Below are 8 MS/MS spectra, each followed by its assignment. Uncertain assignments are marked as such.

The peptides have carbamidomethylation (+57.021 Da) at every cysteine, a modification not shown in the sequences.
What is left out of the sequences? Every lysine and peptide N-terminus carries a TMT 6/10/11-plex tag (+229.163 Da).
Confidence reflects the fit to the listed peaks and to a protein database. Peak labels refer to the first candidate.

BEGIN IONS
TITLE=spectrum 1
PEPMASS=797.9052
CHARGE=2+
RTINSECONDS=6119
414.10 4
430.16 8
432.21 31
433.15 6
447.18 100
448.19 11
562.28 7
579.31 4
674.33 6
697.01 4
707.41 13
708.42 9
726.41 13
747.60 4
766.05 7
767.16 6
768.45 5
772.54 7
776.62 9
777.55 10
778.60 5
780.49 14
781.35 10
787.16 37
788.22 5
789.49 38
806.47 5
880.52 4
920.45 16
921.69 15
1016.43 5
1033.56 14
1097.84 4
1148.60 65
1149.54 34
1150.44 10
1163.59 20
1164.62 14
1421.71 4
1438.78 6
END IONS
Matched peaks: 414.10 -> b2-H2O, 430.16 -> y4-NH3, 432.21 -> b2, 433.15 -> b2 isotope, 447.18 -> y4, 448.19 -> y4 isotope, 562.28 -> y5, 579.31 -> b3, 707.41 -> b4, 806.47 -> b5, 920.45 -> b6, 1033.56 -> b7, 1148.60 -> b8, 1149.54 -> b8 isotope, 1163.59 -> y10, 1164.62 -> y10 isotope
Call: SDFQVNLN(+0.98)NASR, 98%
Precursor mass error: +0.5 ppm

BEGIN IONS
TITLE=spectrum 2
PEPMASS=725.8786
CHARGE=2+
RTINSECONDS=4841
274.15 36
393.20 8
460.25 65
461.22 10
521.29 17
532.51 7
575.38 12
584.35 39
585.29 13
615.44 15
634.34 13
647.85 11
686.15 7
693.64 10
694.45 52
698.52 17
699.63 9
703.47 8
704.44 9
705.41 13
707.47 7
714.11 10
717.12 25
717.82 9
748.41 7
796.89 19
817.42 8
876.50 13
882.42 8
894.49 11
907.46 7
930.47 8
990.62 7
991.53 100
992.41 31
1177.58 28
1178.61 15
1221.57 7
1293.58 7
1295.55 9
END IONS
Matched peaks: 274.15 -> y2, 393.20 -> b1, 460.25 -> y4, 461.22 -> y4 isotope, 521.29 -> b2, 575.38 -> y5, 634.34 -> b3, 703.47 -> y6, 717.12 -> parent-H2O++, 717.82 -> parent-NH3++, 748.41 -> b4, 817.42 -> y7, 876.50 -> b5, 930.47 -> y8, 991.53 -> b6, 992.41 -> b6 isotope, 1177.58 -> b8, 1178.61 -> b8 isotope
Call: YQINQN(+0.98)GEVR, 98%
Precursor mass error: +0.8 ppm

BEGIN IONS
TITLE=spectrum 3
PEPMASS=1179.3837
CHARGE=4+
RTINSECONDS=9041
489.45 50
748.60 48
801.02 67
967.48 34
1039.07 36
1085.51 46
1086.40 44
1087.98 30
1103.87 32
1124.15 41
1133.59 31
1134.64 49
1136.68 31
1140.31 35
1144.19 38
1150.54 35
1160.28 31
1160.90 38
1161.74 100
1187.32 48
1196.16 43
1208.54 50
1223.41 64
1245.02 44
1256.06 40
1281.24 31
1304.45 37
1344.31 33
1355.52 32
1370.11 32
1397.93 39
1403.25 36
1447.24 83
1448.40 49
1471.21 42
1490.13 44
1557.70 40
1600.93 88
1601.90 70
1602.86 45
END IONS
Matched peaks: 489.45 -> y2, 748.60 -> y5, 1187.32 -> b18++, 1245.02 -> y20++, 1471.21 -> b23++, 1557.70 -> y26++, 1600.93 -> b11, 1601.90 -> b11 isotope
Call: AQLESWWQDQVPSLSLQFPEQNVPEALQFQLVSTALK picked at isotope +1, 50%; alternatively none of these, 50%

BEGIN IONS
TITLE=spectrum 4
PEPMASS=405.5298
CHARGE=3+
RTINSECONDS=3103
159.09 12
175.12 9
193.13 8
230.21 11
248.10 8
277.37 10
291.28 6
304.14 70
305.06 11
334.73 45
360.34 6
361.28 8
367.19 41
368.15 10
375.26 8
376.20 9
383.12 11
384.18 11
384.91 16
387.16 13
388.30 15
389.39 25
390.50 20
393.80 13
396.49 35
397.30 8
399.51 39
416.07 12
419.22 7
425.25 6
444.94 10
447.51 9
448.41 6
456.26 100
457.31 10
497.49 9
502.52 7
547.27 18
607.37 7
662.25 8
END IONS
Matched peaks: 159.09 -> imm W, 175.12 -> y1, 277.37 -> b2++, 304.14 -> y2, 334.73 -> b3++, 367.19 -> b1, 368.15 -> b1 isotope, 399.51 -> parent-H2O+++, 419.22 -> y3, 456.26 -> b5++, 547.27 -> y4, 662.25 -> y5
Call: HWDQN(+0.98)ER, 95%
Precursor mass error: -0.3 ppm

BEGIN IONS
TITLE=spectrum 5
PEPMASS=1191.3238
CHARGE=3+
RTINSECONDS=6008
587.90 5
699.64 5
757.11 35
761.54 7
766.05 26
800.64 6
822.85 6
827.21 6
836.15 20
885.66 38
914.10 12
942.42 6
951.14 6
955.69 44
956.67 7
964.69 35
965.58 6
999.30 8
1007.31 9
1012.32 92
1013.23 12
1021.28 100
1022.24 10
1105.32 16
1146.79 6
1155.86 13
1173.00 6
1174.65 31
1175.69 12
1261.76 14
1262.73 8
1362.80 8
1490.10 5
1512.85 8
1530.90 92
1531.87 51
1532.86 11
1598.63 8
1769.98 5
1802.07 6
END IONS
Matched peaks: 587.90 -> y9++, 699.64 -> b9++, 757.11 -> b10++, 761.54 -> y5, 766.05 -> y13++, 800.64 -> b11++, 822.85 -> y14++, 836.15 -> b12++, 885.66 -> b13++, 914.10 -> b14++, 951.14 -> y17++, 955.69 -> b15-H2O++, 964.69 -> b15++, 1012.32 -> b16-H2O++, 1021.28 -> b16++, 1105.32 -> b18++, 1146.79 -> b19-H2O++, 1155.86 -> b19++, 1174.65 -> y9, 1175.69 -> y9 isotope, 1261.76 -> y10, 1262.73 -> y10 isotope, 1362.80 -> y11, 1512.85 -> b10, 1530.90 -> y13, 1531.87 -> y13 isotope, 1598.63 -> b28++, 1769.98 -> b13, 1802.07 -> y16
Call: KQEGPATQVDSAVGTLPATSPQSTSVQAK picked at isotope +1, 90%

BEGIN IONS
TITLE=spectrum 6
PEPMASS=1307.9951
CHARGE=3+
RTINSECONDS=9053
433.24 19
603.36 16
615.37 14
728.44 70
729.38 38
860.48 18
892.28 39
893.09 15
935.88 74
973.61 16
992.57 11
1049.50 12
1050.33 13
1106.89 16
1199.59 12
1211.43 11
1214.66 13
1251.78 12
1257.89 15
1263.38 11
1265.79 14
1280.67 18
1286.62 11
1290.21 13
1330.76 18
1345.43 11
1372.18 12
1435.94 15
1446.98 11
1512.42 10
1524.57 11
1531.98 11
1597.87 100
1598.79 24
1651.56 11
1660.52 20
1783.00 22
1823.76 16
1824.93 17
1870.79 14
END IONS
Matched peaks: 433.24 -> y2, 603.36 -> y4, 615.37 -> b4, 728.44 -> b5, 729.38 -> b5 isotope, 860.48 -> y6, 892.28 -> y14++, 935.88 -> y15++, 973.61 -> y7, 992.57 -> y16++, 1050.33 -> y17++, 1106.89 -> y18++, 1199.59 -> y19++, 1330.76 -> y10, 1524.57 -> b12, 1531.98 -> b25++, 1597.87 -> y26++, 1651.56 -> b27-H2O++, 1660.52 -> b27++, 1823.76 -> b14, 1824.93 -> b14 isotope
Call: EAANLPPEDDDQWLDLSPDQLDQ(+0.98)LLQEAVGK, 50%; alternatively EAANLPPEDDDQWLDLSPDQ(+0.98)LDQLLQEAVGK, 30%; alternatively none of these, 20%
The site of the modification is ambiguous.

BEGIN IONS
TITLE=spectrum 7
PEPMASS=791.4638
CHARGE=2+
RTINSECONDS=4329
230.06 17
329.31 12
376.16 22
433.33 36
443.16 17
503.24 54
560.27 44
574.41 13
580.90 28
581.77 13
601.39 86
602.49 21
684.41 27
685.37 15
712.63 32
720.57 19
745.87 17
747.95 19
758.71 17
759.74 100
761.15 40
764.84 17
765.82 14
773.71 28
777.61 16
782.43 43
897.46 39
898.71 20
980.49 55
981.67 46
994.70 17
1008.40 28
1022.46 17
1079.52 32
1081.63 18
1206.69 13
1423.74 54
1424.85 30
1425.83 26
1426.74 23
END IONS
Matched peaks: 329.31 -> b1, 376.16 -> y1, 433.33 -> y2, 443.16 -> b3, 601.39 -> y4, 602.49 -> y4 isotope, 684.41 -> b6, 685.37 -> b6 isotope, 897.46 -> y7, 980.49 -> b9, 1081.63 -> y9
Call: VGGGPSPAQPAGK picked at isotope +1, 99%

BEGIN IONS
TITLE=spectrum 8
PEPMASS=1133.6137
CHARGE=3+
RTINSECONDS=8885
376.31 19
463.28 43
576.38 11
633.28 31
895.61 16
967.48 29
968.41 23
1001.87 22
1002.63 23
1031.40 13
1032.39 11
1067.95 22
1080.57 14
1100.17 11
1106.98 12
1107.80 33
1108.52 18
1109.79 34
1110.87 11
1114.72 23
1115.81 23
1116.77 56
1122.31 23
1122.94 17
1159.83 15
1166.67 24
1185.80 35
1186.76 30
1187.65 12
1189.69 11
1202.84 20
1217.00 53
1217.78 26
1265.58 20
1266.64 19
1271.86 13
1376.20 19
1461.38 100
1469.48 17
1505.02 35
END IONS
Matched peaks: 376.31 -> y1, 633.28 -> y10++, 967.48 -> y7, 1067.95 -> b18++, 1080.57 -> y8, 1107.80 -> y19++, 1114.72 -> b8, 1185.80 -> b9, 1186.76 -> b9 isotope, 1217.00 -> b21++, 1265.58 -> y10, 1266.64 -> y10 isotope
Call: IEAFTPLLAPAQEPVTLLGQIGCDSN(+0.98)GK, 80%; alternatively none of these, 20%

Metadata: The sample was prepared from Homo sapiens. The study used BioID2 proximity labeling in intact cells to find proteins that selectively interact with the GTP-bound (active) form of Gαi1. Biotinylated proteins from cells expressing BioID2-tagged Gαi1 constructs, including a constitutively active mutant, were compared by TMT 10-plex quantitative proteomics. All conditions are multiplexed in one pooled, fractionated sample. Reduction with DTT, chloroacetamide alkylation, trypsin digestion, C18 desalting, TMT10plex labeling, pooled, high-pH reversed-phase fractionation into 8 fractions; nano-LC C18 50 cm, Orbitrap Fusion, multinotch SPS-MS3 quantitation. Digested with trypsin. Acquisition: CID on Orbitrap Fusion. The fragment scans are low resolution (about ±0.5 m/z).